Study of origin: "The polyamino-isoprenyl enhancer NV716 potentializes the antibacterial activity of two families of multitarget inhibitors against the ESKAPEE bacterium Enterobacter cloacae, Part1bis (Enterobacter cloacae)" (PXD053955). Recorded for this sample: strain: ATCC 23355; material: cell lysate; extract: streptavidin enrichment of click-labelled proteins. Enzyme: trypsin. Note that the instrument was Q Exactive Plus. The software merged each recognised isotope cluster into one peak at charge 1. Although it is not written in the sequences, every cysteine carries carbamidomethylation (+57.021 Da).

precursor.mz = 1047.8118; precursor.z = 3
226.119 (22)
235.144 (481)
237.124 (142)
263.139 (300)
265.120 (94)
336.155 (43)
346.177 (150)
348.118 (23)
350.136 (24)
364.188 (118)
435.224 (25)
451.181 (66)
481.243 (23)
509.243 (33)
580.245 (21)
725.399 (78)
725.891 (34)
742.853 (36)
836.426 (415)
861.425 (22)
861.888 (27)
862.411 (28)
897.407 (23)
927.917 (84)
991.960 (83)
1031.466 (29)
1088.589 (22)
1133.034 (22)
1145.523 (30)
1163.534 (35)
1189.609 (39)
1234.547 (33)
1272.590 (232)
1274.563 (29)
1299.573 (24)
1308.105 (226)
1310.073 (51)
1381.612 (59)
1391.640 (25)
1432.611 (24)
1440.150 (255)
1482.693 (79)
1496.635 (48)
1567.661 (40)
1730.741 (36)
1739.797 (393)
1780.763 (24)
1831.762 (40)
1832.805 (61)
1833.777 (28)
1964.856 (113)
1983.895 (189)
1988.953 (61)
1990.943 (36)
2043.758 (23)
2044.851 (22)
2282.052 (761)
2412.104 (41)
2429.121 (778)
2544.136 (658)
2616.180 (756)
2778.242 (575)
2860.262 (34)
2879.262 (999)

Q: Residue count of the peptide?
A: The peptide is 25 residues long.

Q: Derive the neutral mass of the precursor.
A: The neutral mass is 3140.414 Da, from (m/z − 1.00728) × 3.

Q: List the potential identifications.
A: YVTYADFWIQDQEYRDPDTGQLFDR
How sure: near certain, 99%

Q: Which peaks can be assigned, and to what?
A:
235.144 → a2
237.124 → int. TY-CO
263.139 → b2
265.120 → int. TY
336.155 → int. TYA
346.177 → b3-H2O
350.136 → int. YAD
364.188 → b3
435.224 → int. VTYA
451.181 → int. TYAD
509.243 → b4-H2O
836.426 → y7
861.888 → y14-NH3 2+
927.917 → y15 2+
1145.523 → y10-H2O
1163.534 → y10
1272.590 → y20 2+
1299.573 → y21-NH3 2+
1308.105 → y21 2+
1440.150 → y23 2+
1482.693 → y12
1739.797 → y14
1964.856 → y16-H2O
2282.052 → y18
2412.104 → y19-NH3
2429.121 → y19
2544.136 → y20
2778.242 → y22
2879.262 → y23

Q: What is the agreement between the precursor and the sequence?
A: By calculation the m/z is 1047.8123, which means an error of -0.5 ppm.

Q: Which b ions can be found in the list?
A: b2 and b3.

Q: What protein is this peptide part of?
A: Serine/threonine kinase YeaG (WP5S18C02_19360, A0A6S5JWG9), residues 506 to 530; it is shared, with other genes numbering 7.